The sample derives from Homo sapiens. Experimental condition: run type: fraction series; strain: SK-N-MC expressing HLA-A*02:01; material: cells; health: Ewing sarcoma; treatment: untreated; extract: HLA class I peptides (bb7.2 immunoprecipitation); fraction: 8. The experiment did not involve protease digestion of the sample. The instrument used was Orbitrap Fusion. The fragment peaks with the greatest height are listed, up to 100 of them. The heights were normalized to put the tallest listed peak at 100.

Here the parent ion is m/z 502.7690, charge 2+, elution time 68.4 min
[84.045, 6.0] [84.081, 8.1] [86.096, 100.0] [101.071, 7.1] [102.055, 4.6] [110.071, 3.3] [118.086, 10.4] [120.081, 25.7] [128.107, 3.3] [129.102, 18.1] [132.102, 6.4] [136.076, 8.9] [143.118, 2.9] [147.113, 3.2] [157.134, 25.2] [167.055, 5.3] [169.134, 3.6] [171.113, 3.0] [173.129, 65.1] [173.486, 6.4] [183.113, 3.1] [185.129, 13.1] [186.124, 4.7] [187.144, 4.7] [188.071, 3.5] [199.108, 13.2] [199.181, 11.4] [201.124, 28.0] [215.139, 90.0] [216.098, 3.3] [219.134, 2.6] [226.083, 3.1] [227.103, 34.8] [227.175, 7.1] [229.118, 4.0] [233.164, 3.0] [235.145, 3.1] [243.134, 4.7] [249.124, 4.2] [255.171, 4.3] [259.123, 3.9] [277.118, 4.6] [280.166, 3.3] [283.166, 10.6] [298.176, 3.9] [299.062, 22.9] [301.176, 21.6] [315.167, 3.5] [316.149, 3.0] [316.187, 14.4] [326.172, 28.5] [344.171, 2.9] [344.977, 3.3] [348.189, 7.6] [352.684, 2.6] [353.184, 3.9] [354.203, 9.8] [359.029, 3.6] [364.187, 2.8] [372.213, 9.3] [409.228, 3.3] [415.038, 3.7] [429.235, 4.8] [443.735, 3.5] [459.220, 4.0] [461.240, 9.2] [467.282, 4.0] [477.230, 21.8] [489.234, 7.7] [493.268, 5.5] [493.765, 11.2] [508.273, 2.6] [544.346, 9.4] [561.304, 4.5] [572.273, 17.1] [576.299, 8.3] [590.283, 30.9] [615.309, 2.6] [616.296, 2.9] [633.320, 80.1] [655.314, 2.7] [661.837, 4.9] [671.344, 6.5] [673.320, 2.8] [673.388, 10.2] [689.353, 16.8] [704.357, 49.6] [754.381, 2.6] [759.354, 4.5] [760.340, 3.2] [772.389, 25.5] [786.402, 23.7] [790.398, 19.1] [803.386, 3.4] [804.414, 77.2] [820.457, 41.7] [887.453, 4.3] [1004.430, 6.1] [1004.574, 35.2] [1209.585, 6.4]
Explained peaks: immonium E-18 at 84.045, immonium E at 102.055, y1 at 118.086, immonium Y at 136.076, a2 at 173.129, b2-18 at 183.113, b2 at 201.124, y2 at 215.139, b3-18 at 280.166, b3 at 298.176, y3 at 316.187, int(VPE) at 326.172, int(VYT) at 364.187, y4-18 at 461.240, int(PEVY) at 489.234, precursor-18^2 at 493.765, b5-18 at 508.273, int(PEVYT) at 590.283, b6-18 at 671.344, b6 at 689.353, b7-18 at 772.389, y7-18 at 786.402, b7 at 790.398, y7 at 804.414, b8 at 887.453
First choice: TVPEVYTPV [very strong]
Molecular formula: C47H73N9O15
Share of listed intensity explained: 38%
Bonds covered: 5 of 8
From protein: DNA-dependent protein kinase catalytic subunit (PRKDC, P78527)
Location: 426-434
Organism: Homo sapiens
Precursor neutral mass: 1003.523 Da
Order taken from the database: T1-V2, E4-Y6